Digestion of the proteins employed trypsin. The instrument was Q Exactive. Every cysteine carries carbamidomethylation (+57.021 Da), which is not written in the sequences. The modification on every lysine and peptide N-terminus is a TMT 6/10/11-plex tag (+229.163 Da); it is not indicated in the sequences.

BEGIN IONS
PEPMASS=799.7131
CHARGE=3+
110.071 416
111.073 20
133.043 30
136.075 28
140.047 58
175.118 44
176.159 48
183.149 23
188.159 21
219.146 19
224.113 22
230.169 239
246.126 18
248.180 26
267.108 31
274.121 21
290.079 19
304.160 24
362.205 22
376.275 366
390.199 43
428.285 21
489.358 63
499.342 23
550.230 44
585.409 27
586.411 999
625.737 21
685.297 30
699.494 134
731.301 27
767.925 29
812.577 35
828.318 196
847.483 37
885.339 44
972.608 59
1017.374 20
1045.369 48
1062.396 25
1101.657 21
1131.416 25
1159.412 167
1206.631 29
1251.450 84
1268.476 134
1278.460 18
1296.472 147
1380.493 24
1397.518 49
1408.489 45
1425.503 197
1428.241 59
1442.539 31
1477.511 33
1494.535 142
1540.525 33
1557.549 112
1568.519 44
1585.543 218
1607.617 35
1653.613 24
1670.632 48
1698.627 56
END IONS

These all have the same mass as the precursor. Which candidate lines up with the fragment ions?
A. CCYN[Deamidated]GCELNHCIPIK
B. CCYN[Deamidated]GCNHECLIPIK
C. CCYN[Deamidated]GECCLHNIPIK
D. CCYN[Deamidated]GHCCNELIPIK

Selected: B, CCYN[Deamidated]GCNHECLIPIK. How many b and y ions does each candidate match? 10 for A, 17 for B, 9 for C and 11 for D.

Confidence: 0.98
Labelled peaks: y3 (586.411), immonium H (110.071), y1 (376.275), intact tag (230.169), b10 (1585.543), b9 (1425.503), b4 (828.318), b7 (1159.412), b8 (1296.472), y4 (699.494), a8 (1268.476), a10 (1557.549), y2 (489.358), y6 (972.608), b11 (1698.627), a9 (1397.518), b6 (1045.369), a11 (1670.632), b9-NH3 (1408.489), b10-NH3 (1568.519), b2 (550.230), b5 (885.339), b1 (390.199), y5 (812.577), internal HE (267.108), immonium C(cam) (133.043), a3 (685.297), immonium Y (136.075), a7 (1131.416), a1 (362.205), y7 (1101.657), internal CL (274.121), a6 (1017.374), immonium H+i (111.073), internal EC (290.079), b8-H2O (1278.460), internal CL-CO (246.126)